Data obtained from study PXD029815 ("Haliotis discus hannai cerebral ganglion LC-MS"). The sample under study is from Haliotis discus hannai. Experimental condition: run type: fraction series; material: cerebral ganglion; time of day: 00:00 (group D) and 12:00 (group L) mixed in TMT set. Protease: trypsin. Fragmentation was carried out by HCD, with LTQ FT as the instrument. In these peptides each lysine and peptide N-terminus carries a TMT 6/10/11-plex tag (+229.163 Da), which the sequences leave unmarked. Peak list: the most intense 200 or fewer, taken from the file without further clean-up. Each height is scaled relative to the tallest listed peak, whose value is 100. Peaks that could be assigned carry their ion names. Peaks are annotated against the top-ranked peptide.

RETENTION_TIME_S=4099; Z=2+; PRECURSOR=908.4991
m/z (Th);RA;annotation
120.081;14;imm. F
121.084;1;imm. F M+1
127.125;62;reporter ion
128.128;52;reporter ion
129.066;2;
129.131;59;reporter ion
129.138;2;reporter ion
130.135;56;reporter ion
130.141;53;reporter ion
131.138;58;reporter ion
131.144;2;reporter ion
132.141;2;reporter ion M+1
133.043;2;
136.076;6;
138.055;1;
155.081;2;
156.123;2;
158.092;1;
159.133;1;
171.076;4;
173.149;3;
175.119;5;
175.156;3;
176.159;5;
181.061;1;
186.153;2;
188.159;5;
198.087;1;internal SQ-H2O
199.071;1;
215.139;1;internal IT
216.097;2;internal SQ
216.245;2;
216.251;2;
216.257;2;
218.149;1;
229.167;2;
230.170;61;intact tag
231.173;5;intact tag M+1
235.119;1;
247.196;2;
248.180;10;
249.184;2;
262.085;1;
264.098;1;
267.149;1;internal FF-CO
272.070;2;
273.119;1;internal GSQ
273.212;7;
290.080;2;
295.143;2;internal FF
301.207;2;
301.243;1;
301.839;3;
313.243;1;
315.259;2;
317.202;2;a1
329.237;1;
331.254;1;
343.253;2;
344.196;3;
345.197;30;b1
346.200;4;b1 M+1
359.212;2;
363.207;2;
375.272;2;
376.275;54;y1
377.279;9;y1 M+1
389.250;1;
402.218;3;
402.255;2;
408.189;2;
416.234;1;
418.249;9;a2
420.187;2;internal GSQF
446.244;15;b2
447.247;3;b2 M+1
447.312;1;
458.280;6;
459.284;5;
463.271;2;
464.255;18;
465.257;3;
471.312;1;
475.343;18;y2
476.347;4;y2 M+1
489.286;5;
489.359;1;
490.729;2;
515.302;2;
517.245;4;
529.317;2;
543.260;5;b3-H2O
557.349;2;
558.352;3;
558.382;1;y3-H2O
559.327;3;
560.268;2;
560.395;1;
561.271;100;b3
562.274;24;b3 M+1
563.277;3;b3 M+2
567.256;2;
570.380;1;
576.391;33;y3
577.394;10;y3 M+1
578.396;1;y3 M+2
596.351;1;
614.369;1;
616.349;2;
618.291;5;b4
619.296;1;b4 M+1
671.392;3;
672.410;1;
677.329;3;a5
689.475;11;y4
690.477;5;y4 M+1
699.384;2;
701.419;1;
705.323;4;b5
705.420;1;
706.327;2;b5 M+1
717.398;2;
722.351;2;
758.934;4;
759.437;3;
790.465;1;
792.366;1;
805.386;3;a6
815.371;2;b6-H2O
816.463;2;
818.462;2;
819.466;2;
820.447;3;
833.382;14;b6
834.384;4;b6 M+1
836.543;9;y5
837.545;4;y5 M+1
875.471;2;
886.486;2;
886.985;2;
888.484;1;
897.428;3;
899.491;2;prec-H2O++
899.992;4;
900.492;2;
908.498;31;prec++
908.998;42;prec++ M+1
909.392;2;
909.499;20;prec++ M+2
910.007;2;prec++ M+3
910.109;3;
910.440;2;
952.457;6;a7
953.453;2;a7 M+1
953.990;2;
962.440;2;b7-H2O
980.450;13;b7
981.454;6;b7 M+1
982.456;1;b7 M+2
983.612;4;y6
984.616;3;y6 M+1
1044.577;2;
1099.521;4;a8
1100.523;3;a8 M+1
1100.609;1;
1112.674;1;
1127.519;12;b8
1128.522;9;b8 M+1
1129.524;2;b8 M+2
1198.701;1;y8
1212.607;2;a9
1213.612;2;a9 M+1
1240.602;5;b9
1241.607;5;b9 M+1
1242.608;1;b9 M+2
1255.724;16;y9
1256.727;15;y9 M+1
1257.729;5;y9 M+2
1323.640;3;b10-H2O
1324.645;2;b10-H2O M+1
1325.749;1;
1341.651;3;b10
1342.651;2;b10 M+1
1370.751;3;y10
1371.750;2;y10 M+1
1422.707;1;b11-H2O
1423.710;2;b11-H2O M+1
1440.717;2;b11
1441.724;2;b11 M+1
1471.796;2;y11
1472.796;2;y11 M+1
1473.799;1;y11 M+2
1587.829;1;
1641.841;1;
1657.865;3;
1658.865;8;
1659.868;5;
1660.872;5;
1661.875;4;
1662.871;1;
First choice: DTN[Deamidated]GSQFFITVK
Est. probability: 0.99
Modified residues: deamidation on N3; Theoretical neutral mass: 1814.9820 Da; Precursor mass error: +0.9 ppm; Bonds covered: 11 of 11; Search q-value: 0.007; Measured neutral mass: 1814.984 Da; Residues whose order the peaks leave open: none